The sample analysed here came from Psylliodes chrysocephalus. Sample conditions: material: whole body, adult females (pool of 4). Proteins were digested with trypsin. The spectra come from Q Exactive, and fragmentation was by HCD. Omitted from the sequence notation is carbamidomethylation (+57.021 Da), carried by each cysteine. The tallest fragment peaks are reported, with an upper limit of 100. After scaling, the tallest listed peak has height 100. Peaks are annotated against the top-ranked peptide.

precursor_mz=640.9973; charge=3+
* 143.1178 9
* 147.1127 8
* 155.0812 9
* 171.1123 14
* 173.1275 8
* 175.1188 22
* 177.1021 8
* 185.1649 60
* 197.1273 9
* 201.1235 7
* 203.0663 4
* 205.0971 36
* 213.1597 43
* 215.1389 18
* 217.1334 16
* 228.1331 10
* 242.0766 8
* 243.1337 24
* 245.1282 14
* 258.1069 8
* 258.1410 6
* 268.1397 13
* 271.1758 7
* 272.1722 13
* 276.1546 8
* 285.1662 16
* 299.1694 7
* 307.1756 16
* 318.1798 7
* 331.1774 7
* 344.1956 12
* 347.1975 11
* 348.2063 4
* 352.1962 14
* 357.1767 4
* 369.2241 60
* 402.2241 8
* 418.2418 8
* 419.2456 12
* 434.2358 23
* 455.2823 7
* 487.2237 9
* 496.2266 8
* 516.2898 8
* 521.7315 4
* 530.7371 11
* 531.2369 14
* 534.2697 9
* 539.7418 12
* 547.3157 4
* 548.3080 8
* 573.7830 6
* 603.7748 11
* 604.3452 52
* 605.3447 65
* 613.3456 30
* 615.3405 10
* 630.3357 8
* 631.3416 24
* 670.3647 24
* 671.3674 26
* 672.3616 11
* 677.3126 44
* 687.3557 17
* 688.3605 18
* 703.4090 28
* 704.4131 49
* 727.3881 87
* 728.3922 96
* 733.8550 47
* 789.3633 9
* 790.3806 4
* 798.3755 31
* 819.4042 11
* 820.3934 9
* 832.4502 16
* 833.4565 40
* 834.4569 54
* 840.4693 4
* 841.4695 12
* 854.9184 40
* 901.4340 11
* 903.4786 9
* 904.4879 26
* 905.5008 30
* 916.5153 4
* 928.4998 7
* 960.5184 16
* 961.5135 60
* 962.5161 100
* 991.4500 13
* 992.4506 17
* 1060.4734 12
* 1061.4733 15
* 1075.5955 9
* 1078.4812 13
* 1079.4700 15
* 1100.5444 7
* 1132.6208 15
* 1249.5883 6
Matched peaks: 147.11 -> y1; 276.15 -> y2; 901.43 -> y10; 603.77 -> y13^2; 677.31 -> y14^2; 733.86 -> y15^2; 798.38 -> y16^2; 854.92 -> y17^2; 213.16 -> b2; 455.28 -> b4; 789.36 -> y16-H2O^2; 185.16 -> a2
Likeliest peptide: LVIEIFAD(-h2o)HPGQSGGAAEK (0.80)
Observed mass: 1919.970 Da